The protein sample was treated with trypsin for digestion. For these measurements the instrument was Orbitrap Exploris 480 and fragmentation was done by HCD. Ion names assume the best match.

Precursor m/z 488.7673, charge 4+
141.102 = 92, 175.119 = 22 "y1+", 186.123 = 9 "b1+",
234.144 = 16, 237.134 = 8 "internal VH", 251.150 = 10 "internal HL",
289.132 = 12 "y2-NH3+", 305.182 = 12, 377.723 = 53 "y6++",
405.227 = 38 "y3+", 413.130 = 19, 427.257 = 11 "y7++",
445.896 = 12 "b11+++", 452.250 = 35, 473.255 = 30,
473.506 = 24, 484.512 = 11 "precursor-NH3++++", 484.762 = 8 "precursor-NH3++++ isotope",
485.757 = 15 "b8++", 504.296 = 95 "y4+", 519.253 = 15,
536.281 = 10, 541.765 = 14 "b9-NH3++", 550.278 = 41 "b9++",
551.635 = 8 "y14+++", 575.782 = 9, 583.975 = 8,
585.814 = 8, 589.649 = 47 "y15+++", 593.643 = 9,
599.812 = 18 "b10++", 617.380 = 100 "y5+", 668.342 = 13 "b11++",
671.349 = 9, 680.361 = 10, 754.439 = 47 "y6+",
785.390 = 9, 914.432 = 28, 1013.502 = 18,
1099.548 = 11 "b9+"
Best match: [+57.0215]-KNERSALNEVHLVVMR
Estimated probability: 55%
Also possible: K[+57.0215]NERSALNEVHLVVMR - 30%; something unlisted - 15%
Localization is not certain.
Neutral mass: 1951.040 Da